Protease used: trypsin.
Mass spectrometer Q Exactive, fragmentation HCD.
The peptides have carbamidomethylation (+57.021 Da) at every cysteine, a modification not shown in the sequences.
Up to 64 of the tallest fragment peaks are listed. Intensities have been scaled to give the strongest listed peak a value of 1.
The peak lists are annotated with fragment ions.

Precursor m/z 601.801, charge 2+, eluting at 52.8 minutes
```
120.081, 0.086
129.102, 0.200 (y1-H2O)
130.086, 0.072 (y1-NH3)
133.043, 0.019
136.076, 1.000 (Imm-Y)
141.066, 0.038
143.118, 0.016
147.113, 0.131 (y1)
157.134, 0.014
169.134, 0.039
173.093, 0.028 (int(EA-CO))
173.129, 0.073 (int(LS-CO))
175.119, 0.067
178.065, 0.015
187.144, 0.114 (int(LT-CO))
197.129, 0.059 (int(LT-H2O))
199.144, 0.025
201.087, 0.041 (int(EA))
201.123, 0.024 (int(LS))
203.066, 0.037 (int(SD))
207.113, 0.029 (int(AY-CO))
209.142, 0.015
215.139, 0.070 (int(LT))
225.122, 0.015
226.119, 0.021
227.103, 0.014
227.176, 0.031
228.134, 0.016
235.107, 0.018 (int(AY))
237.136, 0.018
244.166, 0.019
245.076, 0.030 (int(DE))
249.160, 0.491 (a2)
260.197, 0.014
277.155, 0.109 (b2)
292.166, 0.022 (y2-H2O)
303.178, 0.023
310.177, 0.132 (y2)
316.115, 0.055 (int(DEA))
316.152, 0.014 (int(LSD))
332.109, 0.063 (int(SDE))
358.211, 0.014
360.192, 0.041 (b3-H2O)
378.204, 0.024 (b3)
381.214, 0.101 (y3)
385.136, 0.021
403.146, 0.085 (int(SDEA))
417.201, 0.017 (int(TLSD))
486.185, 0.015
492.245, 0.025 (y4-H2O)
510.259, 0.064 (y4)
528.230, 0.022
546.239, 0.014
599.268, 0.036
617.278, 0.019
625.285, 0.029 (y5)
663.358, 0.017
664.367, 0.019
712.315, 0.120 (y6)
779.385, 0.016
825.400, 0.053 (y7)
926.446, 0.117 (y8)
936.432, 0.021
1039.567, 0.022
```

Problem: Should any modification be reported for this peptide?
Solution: Modifications to report: none.

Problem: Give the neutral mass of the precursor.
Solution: Mass (neutral) 1201.587 Da, computed as (m/z − 1.00728) × 2.

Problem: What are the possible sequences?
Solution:
#1 YLTLSDEAYK (0.99)

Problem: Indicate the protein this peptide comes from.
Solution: Chaperone protein HtpG (htpG, P61188), residues 45 to 54.

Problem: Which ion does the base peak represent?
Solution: That's Imm-Y at m/z 136.076, in other words the immonium ion of tyrosine.

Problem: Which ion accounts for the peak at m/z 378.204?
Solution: The signal at m/z 378.204 corresponds to b3, namely the first 3 residues (YLT), charge 1+.

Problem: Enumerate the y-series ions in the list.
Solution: y1, y2, y3, y4, y5, y6, y7 and y8.